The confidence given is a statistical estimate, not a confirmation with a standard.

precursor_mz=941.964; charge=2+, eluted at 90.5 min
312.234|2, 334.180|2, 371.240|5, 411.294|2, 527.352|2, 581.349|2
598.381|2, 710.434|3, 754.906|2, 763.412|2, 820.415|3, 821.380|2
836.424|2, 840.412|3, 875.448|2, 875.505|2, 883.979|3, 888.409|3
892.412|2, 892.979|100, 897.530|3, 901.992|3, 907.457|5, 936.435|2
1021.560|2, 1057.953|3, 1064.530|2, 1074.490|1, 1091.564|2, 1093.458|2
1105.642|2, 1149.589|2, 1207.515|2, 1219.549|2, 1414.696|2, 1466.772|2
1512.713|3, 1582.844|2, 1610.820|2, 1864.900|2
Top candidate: LYGAEEGVS[Phospho]WIARPVR (99%)
Mods: phosphorylation on S9 | Elemental formula: C82H128N23O26P | Theoretical neutral mass: 1881.9138 Da | Intensity explained: 68% | Bonds covered: 5 of 15 | Stretches of unproven order: L1-G3, A4-V8, W10-I11, A12-R13, P14-R16
Fragment annotation:
371.24,y3
598.38,y5
897.53,y7
1064.53,y8
334.18,b3
1512.71,b13
581.35,y5-NH3
754.91,y14-H3PO4^2+
836.42,y15-H3PO4^2+
888.41,b9-H3PO4
1074.49,b10-H3PO4
1414.70,b13-H3PO4
1610.82,b15-H3PO4
892.98,parent-H3PO4^2+

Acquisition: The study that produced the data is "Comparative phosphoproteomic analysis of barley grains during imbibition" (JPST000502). Recorded for this sample: organism: Hordeum vulgare; strain: Golden Promise; material: embryo; extract: phosphopeptide enrichment (HAMMOC, titania). Protein cleavage by trypsin. Instrument: TripleTOF 5600.